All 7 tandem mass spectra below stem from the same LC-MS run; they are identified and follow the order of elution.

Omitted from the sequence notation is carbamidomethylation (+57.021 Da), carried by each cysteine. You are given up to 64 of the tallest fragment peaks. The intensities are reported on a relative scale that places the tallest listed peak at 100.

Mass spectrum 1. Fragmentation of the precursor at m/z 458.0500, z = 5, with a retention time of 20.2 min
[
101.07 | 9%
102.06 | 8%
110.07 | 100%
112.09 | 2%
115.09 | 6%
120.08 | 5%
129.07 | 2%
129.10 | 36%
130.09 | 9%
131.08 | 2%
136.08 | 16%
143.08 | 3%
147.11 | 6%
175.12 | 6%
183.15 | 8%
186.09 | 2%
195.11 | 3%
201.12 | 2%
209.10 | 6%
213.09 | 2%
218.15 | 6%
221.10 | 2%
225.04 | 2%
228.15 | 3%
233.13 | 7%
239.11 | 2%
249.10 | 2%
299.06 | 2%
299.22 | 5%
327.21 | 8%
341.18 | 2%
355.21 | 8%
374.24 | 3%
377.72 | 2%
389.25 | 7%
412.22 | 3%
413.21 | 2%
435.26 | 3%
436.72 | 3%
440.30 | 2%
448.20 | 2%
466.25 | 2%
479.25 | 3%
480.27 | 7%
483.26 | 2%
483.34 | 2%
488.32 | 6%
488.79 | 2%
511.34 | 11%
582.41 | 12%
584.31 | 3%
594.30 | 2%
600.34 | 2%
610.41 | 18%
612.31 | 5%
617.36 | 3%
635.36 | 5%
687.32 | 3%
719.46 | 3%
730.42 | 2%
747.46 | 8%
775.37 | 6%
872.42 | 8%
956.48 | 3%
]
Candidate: RAVLAVHPDKAAGQPYEQHAK
Confidence: confident
Competing matches: none
Precursor mass error: +4.7 ppm
Intensity explained: 81%
Backbone bonds with an ion: 14 of 20
Source protein: Cyclin-G-associated kinase (GAK, O14976)
Taxon: Homo sapiens
Fragment matches: 110.07 is imm H | 129.10 is y1-H2O | 610.41 is b6 | 136.08 is imm Y | 582.41 is a6 | 511.34 is b5 | 130.09 is y1-NH3 | 101.07 is imm Q | 327.21 is b3 | 355.21 is y3 | 872.42 is y7 | 747.46 is b7 | 102.06 is imm E | 480.27 is b9++ | 147.11 is y1 | 209.10 is int. HA | 218.15 is y2 | 115.09 is int. AA-CO | 775.37 is y6 | 635.36 is b13-NH3++ | 612.31 is y5 | 299.22 is a3 | 719.46 is a7 | 436.72 is y7++ | 143.08 is int. AA | 374.24 is b7++ | 412.22 is int. PDKA | 228.15 is b2 | 466.25 is y4-NH3 | 483.26 is y4 | 213.09 is int. PD | 341.18 is int. PDK | 440.30 is b4 | 201.12 is y2-NH3 | 483.34 is a5 | 594.30 is y5-H2O | 186.09 is int. GQ | 112.09 is imm R-NH3 | 129.07 is int. AG

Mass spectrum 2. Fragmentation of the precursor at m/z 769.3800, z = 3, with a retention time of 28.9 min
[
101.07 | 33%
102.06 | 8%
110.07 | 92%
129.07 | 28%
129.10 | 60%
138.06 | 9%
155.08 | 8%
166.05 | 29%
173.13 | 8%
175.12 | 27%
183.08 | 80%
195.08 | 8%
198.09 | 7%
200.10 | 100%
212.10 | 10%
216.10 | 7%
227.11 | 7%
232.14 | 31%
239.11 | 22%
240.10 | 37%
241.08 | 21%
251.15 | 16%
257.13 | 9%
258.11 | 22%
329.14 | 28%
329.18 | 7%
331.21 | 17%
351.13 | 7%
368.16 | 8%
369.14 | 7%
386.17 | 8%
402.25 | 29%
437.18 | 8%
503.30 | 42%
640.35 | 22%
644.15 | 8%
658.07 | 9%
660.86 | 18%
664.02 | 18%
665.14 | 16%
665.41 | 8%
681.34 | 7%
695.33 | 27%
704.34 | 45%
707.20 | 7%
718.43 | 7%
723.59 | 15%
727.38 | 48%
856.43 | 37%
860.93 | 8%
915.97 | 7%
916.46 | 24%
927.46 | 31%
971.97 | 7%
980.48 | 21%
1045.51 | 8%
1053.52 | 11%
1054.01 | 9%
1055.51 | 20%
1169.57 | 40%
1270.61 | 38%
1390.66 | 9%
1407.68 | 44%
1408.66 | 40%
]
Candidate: AQEQQSLIHTNQAESHTAVGR selected as M+1
Confidence: probable
Competing matches: none
Intensity explained: 72%
Backbone bonds with an ion: 16 of 20
Source protein: Multimerin-1 (MMRN1, Q13201)
Taxon: Homo sapiens
Fragment matches: 200.10 is b2 | 110.07 is imm H | 183.08 is b2-NH3 | 727.38 is y7 | 704.34 is y13++ | 1407.68 is y13 | 503.30 is y5 | 1169.57 is y11 | 1270.61 is y12 | 856.43 is y8 | 240.10 is int. QE-H2O | 101.07 is imm Q | 927.46 is y9 | 232.14 is y2 | 402.25 is y4 | 329.14 is b3 | 695.33 is y13-H2O++ | 175.12 is y1 | 916.46 is y17-NH3++ | 640.35 is y6 | 258.11 is int. QE | 239.11 is int. HT | 980.48 is y18-NH3++ | 1055.51 is y10 | 331.21 is y3 | 251.15 is int. IH | 1053.52 is y19++ | 257.13 is int. QQ | 386.17 is int. QEQ | 102.06 is imm E | 368.16 is int. QEQ-H2O | 860.93 is y16++ | 216.10 is int. QS | 329.18 is int. QSL | 915.97 is y17-H2O++

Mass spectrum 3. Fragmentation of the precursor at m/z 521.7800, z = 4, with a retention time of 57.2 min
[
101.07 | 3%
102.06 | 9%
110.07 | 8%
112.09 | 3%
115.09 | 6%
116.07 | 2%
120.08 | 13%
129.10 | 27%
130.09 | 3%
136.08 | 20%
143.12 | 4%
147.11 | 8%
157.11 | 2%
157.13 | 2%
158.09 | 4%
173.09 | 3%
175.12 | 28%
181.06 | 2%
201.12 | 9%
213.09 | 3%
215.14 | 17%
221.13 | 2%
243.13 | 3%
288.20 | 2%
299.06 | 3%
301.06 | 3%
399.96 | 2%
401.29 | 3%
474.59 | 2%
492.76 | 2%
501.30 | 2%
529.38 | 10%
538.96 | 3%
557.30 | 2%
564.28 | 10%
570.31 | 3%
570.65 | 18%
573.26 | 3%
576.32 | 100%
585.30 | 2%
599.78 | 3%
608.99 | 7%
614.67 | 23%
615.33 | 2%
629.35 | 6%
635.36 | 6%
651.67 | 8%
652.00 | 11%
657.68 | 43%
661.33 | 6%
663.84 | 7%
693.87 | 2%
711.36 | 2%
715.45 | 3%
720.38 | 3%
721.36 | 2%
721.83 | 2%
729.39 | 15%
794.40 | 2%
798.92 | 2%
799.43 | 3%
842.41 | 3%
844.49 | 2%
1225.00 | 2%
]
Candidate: IEDIRAEQEREGEKLIR
Confidence: probable
Competing matches: none
Precursor mass error: -5.4 ppm
Intensity explained: 56%
Backbone bonds with an ion: 12 of 16
Source protein: Interferon-induced GTP-binding protein Mx1 (MX1, P20591)
Taxon: Homo sapiens
Fragment matches: 576.32 is y14+++ | 657.68 is y16+++ | 175.12 is y1 | 614.67 is y15+++ | 215.14 is a2 | 729.39 is y12++ | 529.38 is y4 | 102.06 is imm E | 629.35 is y10++ | 158.09 is y1-NH3 | 101.07 is imm Q | 112.09 is imm R-NH3 | 720.38 is y12-H2O++ | 715.45 is y6 | 401.29 is y3 | 243.13 is b2 | 799.43 is y13-NH3++ iso1 | 842.41 is b14++ | 288.20 is y2 | 798.92 is y13-NH3++ | 844.49 is y7 | 693.87 is y11++ | 157.11 is y1-H2O

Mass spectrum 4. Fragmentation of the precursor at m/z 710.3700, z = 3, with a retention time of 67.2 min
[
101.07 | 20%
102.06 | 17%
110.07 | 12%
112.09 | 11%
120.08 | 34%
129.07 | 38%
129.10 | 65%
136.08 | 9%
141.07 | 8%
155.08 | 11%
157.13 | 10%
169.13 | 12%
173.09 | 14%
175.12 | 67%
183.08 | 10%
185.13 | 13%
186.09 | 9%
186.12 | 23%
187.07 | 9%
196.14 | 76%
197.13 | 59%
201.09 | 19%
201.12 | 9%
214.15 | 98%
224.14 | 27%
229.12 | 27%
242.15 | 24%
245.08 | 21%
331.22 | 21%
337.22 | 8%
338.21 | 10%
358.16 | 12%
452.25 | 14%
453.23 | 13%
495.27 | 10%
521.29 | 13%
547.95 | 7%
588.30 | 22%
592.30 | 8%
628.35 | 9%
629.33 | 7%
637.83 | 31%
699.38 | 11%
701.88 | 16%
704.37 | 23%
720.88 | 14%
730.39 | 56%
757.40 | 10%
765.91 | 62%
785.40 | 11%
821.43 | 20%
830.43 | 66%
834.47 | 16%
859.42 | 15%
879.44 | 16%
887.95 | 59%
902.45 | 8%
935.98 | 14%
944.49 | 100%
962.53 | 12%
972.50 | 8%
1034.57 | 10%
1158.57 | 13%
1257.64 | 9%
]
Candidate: QILDEAGKVGELCAGKERR
Confidence: probable
Competing matches: none
Precursor mass error: -8.3 ppm
Intensity explained: 72%
Backbone bonds with an ion: 11 of 18
Source protein: Vinculin (VCL, P18206)
Taxon: Homo sapiens
Fragment matches: 944.49 is y17++ | 214.15 is a2 | 175.12 is y1 | 830.43 is y15++ | 765.91 is y14++ | 887.95 is y16++ | 730.39 is y13++ | 129.07 is int. AG | 637.83 is y11++ | 229.12 is int. LD | 224.14 is b2-H2O | 242.15 is b2 | 704.37 is precursor-H2O+++ | 186.12 is int. GK | 588.30 is y10++ | 245.08 is int. DE | 331.22 is y2 | 101.07 is a1 | 821.43 is y15-H2O++ | 201.09 is int. EA | 102.06 is imm E | 879.44 is y16-NH3++ | 701.88 is y12++ | 859.42 is y7-NH3 | 452.25 is b4-H2O | 173.09 is int. EA-CO | 935.98 is y17-NH3++ | 453.23 is b4-NH3 | 1158.57 is y10-NH3 | 358.16 is int. LDE | 699.38 is y6-NH3 | 112.09 is imm R-NH3 | 338.21 is b3-NH3 | 495.27 is y8++ | 183.08 is int. EA-H2O | 757.40 is y14-NH3++ | 628.35 is y5-NH3 | 1257.64 is y11-NH3 | 187.07 is int. GE | 201.12 is int. LD-CO | 337.22 is b3-H2O | 972.50 is y8-NH3 | 592.30 is y16+++

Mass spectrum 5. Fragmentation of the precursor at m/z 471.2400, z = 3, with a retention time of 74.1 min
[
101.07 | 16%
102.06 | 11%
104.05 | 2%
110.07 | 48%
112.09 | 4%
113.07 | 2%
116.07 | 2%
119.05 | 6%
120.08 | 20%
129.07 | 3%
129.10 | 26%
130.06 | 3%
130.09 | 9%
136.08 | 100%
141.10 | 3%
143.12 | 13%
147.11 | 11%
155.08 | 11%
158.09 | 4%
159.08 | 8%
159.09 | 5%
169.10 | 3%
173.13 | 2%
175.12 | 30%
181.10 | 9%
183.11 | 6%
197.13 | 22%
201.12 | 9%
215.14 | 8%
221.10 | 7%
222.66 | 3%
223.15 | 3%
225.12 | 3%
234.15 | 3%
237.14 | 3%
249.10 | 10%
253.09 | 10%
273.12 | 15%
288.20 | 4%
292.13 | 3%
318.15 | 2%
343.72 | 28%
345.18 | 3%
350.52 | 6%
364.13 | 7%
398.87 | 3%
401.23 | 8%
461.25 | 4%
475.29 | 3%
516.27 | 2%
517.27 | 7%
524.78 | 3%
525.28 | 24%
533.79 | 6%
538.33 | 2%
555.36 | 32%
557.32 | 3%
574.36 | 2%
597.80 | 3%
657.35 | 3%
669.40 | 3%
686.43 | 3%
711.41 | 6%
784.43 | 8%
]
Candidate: [-17.0265]-QAYQHDLERLR
Confidence: confident
Competing matches: none
Precursor mass error: -1.6 ppm
Intensity explained: 53%
Backbone bonds with an ion: 6 of 10
Source protein: Rho guanine nucleotide exchange factor 18 (ARHGEF18, Q6ZSZ5)
Taxon: Homo sapiens
Fragment matches: 136.08 is imm Y | 110.07 is imm H | 175.12 is y1 | 343.72 is y5++ | 525.28 is y8-NH3++ | 101.07 is imm Q | 155.08 is a2 | 102.06 is imm E | 253.09 is int. HD | 784.43 is y6-NH3 | 401.23 is y6++ | 533.79 is y8++ | 461.25 is y7-NH3++ | 112.09 is imm R-NH3 | 288.20 is y2 | 158.09 is y1-NH3 | 686.43 is y5 | 524.78 is y8-H2O++ | 669.40 is y5-NH3 | 292.13 is int. YQ | 222.66 is y3++ | 318.15 is a3

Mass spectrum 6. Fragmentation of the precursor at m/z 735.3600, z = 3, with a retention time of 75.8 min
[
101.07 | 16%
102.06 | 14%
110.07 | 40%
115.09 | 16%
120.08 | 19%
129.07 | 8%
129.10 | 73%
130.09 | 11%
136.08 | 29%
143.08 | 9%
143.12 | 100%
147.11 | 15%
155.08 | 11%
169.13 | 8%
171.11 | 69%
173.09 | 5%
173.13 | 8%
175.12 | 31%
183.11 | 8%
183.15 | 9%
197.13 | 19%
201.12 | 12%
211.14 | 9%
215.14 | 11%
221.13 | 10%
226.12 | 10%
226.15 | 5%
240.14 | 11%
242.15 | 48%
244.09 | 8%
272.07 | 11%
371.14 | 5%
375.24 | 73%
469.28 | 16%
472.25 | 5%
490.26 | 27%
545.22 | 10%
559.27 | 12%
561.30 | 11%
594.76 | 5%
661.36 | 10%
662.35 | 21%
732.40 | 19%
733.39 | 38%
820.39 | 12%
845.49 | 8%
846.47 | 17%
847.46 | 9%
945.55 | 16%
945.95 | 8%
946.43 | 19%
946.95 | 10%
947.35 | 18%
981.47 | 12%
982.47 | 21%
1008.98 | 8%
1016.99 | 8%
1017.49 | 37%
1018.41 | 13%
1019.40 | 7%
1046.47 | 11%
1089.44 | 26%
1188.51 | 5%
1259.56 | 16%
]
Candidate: AVAAGNSCRQEDVIATAN[+0.9840]LSR
Confidence: confident
Competing matches: none
Precursor mass error: -3.2 ppm
Intensity explained: 53%
Backbone bonds with an ion: 10 of 20
Fragment matches: 143.12 is a2 | 375.24 is y3 | 171.11 is b2 | 242.15 is b3 | 733.39 is y7 | 1017.49 is y19++ | 175.12 is y1 | 490.26 is y4 | 662.35 is y6 | 846.47 is y8 | 101.07 is imm Q | 115.09 is int. AA-CO | 1259.56 is b12 | 945.55 is y9 | 102.06 is imm E | 201.12 is int. LS | 155.08 is int. AT-H2O | 561.30 is y5 | 143.08 is int. AA | 183.11 is int. LS-H2O | 1008.98 is y19-NH3++ | 173.13 is int. LS-CO | 129.07 is int. AG | 472.25 is y4-H2O | 173.09 is int. AT

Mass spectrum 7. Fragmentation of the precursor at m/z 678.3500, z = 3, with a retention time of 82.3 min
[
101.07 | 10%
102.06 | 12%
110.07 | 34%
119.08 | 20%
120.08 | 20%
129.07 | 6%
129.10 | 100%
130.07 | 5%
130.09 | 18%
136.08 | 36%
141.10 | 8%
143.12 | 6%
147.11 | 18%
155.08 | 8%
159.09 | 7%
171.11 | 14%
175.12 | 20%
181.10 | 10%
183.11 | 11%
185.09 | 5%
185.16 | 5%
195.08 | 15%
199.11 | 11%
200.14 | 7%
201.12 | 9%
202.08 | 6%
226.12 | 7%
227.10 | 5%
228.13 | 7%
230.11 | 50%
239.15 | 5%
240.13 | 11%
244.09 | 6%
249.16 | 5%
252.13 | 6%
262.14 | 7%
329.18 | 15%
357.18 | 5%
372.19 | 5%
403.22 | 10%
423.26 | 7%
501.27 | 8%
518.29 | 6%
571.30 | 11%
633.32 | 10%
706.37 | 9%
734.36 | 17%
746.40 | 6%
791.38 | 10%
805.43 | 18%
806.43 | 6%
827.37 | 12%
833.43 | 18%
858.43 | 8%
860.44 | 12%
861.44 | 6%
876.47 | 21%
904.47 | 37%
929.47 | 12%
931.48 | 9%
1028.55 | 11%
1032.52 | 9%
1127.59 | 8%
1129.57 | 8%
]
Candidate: IWRDYVAPTANLDQKDK
Confidence: probable
Competing matches: none
Precursor mass error: -4.7 ppm
Intensity explained: 49%
Backbone bonds with an ion: 12 of 16
Source protein: Staphylococcal nuclease domain-containing protein 1 (SND1, Q7KZF4)
Taxon: Homo sapiens
Fragment matches: 129.10 is y1-H2O | 904.47 is b7 | 136.08 is imm Y | 876.47 is a7 | 805.43 is a6 | 147.11 is y1 | 130.09 is y1-NH3 | 833.43 is b6 | 734.36 is b5 | 860.44 is y7 | 571.30 is b4 | 101.07 is imm Q | 633.32 is y5 | 931.48 is y8 | 706.37 is a5 | 1032.52 is y9 | 501.27 is b8++ | 1129.57 is y10 | 858.43 is y15-H2O++ | 159.09 is imm W | 262.14 is y2 | 746.40 is y6 | 518.29 is y4 | 357.18 is int. LDQ | 372.19 is int. DQK

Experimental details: The biological source of the sample is Homo sapiens. Primary human peripheral blood mononuclear cells were activated inflammatorily, and some were further treated with dexamethasone to study proteome changes caused by inflammation and counter-regulation by the drug. This dataset holds the cytoplasmic protein fractions of stimulated cells from three donors, each measured in several parts with duplicate injections. Sample conditions: material: peripheral blood mononuclear cells; treatment: inflammatory stimulation; extract: cytoplasmic protein fraction; method: Q Exactive, shotgun LC-MS/MS. Enzyme: trypsin. Fragmentation was carried out by HCD.